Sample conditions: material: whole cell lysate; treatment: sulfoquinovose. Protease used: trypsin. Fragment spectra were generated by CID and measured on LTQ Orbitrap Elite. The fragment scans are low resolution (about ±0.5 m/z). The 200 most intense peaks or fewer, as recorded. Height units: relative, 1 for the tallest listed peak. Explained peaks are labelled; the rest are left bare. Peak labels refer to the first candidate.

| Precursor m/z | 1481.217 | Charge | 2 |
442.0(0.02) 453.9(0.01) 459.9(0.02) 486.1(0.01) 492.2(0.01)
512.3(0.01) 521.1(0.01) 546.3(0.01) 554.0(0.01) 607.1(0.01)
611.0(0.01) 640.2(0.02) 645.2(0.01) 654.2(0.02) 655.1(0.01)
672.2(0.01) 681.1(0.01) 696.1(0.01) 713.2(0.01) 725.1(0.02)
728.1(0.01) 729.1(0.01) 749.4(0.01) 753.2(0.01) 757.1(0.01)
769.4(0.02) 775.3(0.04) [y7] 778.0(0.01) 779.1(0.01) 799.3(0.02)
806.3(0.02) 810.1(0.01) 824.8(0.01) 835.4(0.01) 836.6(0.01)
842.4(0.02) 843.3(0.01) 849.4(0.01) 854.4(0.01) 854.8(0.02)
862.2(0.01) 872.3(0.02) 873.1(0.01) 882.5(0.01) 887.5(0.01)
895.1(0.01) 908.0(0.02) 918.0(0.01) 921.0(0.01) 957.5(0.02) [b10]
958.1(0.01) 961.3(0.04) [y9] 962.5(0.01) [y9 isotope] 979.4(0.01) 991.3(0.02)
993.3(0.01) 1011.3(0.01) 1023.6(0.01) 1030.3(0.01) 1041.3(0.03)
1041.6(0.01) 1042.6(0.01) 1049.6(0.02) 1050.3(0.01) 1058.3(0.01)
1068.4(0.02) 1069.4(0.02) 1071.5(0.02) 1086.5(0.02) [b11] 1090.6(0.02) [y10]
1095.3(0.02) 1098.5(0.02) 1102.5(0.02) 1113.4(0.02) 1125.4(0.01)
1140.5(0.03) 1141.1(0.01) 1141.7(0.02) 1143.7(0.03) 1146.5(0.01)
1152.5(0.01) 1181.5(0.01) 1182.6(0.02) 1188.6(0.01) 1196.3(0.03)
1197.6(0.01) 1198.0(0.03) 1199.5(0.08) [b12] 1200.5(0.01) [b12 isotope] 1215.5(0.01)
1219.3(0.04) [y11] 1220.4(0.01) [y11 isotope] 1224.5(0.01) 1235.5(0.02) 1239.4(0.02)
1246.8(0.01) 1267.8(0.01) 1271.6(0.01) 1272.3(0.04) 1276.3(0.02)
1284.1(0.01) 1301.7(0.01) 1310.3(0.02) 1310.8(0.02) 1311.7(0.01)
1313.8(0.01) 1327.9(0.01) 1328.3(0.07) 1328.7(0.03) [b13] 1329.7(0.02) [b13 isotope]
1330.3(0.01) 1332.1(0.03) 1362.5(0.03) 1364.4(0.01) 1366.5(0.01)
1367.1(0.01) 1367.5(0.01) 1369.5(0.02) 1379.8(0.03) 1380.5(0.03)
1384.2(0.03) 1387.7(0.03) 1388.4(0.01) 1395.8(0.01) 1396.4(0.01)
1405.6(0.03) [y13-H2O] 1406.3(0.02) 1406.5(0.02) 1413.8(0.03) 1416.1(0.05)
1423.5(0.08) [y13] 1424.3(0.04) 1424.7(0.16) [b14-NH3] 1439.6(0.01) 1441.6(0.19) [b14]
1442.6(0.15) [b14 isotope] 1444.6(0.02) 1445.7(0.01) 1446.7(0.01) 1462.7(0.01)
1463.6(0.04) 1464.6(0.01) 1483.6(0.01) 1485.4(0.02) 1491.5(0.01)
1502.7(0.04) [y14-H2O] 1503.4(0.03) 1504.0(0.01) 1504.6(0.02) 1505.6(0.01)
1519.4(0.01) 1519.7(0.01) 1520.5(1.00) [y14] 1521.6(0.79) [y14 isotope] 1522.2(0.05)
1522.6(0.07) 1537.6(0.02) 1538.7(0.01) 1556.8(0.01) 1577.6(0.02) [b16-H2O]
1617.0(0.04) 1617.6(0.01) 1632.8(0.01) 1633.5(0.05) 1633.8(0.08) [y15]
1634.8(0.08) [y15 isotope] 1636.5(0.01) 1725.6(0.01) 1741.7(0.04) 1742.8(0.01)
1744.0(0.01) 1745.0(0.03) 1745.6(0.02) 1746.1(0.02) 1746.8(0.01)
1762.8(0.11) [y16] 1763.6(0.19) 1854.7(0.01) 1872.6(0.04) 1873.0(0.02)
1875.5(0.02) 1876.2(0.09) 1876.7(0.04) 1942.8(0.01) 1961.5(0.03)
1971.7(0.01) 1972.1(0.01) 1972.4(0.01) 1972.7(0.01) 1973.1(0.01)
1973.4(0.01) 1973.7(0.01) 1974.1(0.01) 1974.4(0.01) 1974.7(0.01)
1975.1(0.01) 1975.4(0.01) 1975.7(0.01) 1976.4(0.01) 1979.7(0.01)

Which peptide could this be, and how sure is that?
1. GLETGLTGLDEIEIPGFEEGESSQNAIR: 99%

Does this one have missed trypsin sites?
None present.

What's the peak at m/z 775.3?
m/z 775.3: y7, the last 7 residues (SSQNAIR), charge 1+.